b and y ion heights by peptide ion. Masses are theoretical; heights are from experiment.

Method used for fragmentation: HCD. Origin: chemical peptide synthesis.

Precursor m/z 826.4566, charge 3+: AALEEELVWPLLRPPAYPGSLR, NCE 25
• 1047.081 → 15.9 y18^2+
• 1041.525 → 7.9 b9
• 982.559 → 21.0 y17^2+
• 957.515 → 9.7 y9
• 918.038 → 20.7 y16^2+
• 861.496 → 45.8 y15^2+
• 855.446 → 21.8 b8
• 811.962 → 100.0 y14^2+
• 756.377 → 20.2 b7
• 718.922 → 85.5 y13^2+
• 670.396 → 2.4 y12^2+
• 643.293 → 16.1 b6
• 557.312 → 9.4 y10^2+
• 514.251 → 8.2 b5
• 479.261 → 3.6 y9^2+
• 385.208 → 12.6 b4
• 256.166 → 13.0 b3
• 175.119 → 2.2 y1
• 143.081 → 4.2 b2

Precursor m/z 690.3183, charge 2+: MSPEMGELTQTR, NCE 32
• 1248.589 → 5.5 y11
• 1161.557 → 31.6 y10
• 1064.504 → 39.8 y9
• 976.411 → 0.6 b9
• 935.461 → 100.0 y8
• 804.421 → 92.5 y7
• 762.280 → 0.3 b7
• 747.400 → 15.5 y6
• 633.237 → 0.4 b6
• 624.798 → 7.3 y11^2+
• 618.357 → 33.7 y5
• 581.282 → 99.1 y10^2+
• 576.216 → 1.3 b5
• 532.756 → 0.7 y9^2+
• 505.273 → 25.9 y4
• 468.234 → 1.7 y8^2+
• 445.175 → 8.2 b4
• 404.225 → 8.6 y3
• 276.167 → 7.7 y2
• 219.080 → 11.7 b2
• 175.119 → 7.2 y1

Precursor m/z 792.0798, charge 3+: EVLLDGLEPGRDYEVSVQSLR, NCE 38
• 1080.568 → 16.0 y9
• 1073.561 → 24.2 y19^2+
• 1017.019 → 33.9 y18^2+
• 960.477 → 61.9 y17^2+
• 902.963 → 97.7 y16^2+
• 874.452 → 7.8 y15^2+
• 817.910 → 10.4 y14^2+
• 788.462 → 13.7 y7
• 753.389 → 100.0 y13^2+
• 689.394 → 15.1 y6
• 503.294 → 7.7 y4
• 342.202 → 19.6 b3
• 229.118 → 58.2 b2
• 175.119 → 38.1 y1

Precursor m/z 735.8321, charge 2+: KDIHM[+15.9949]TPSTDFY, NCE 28
• 1342.562 → 0.7 y11
• 1289.583 → 4.3 b11
• 1227.535 → 1.6 y10
• 1142.515 → 26.5 b10
• 1114.451 → 2.9 y9
• 1027.488 → 4.4 b9
• 977.392 → 1.3 y8
• 926.440 → 5.2 b8
• 839.408 → 1.5 b7
• 830.357 → 6.3 y7
• 742.355 → 21.6 b6
• 729.309 → 17.1 y6
• 645.295 → 42.1 b11^2+
• 641.308 → 12.0 b5
• 632.256 → 0.8 y5
• 614.271 → 1.9 y10^2+
• 571.761 → 100.0 b10^2+
• 545.224 → 2.1 y4
• 514.247 → 4.4 b9^2+
• 494.272 → 16.4 b4
• 463.724 → 4.5 b8^2+
• 444.177 → 1.3 y3
• 420.208 → 1.2 b7^2+
• 371.681 → 1.5 b6^2+
• 357.213 → 6.7 b3
• 329.150 → 34.1 y2
• 244.129 → 4.8 b2
• 182.081 → 15.9 y1